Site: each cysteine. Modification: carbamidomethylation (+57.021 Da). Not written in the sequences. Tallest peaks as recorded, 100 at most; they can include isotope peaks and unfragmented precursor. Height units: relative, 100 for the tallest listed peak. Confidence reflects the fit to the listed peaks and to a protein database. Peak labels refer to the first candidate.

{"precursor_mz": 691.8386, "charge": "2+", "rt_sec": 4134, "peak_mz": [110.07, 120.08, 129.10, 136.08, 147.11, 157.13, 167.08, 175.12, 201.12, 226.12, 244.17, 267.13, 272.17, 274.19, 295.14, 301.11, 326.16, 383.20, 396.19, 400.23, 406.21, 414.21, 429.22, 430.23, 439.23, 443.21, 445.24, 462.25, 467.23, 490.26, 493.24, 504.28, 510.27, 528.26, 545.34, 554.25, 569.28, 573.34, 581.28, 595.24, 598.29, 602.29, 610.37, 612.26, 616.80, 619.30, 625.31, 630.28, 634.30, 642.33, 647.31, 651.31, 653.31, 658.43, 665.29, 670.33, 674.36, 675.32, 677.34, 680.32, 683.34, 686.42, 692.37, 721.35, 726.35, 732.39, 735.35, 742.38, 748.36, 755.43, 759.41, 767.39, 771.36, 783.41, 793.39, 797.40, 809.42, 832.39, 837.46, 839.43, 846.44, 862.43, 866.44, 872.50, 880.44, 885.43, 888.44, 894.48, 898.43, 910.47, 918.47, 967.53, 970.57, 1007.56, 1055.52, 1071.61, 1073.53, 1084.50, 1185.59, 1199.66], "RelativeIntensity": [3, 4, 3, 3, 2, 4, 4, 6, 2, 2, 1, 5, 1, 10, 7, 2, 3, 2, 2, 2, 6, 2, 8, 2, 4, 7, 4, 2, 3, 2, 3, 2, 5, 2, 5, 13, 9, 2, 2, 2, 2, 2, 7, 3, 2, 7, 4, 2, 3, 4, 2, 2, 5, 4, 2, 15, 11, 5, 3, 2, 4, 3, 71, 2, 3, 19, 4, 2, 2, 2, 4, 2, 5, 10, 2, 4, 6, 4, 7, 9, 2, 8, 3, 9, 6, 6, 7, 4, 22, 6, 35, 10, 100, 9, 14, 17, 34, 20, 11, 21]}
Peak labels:
- 147.11: y1 +K
- 406.21: y3 +CV
- 569.28: y4 +Y
- 670.33: y5 +T
- 783.41: y6 +L
- 898.43: y7 +D
- 1084.50: y9 +GE
- 129.10: y1-H2O
- 383.20: y6-H2O²⁺
- 647.31: y11-H2O²⁺
- 467.23: b5-H2O
- 157.13: a2
- 136.08: imm(Y)
Sequence: ALNGEDLTYCVK
ID confidence: 0.99
Modified residues: only the fixed ones | Elemental formula: C59H95N15O21S | Explained intensity: 14% | Bonds covered: 7 of 11 | Protein: Gas41, putative (BN1205_030080, V4YSI5) | Residues: 95-106

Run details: Organisms in this study: Homo sapiens and Toxoplasma gondii RH. The sample: strain: RH AP2XII-1 mAID / AP2XI-2 mAID; material: infected human foreskin fibroblast cells; genotype: AP2XII-1 and AP2XI-2 conditional double knockdown (auxin-inducible degron); treatment: indole-3-acetic acid (AP2 depletion); time: 48 h; medium: DMEM with 10% fetal bovine serum. The peptides result from digestion with trypsin. Acquisition instrument: Q Exactive HF.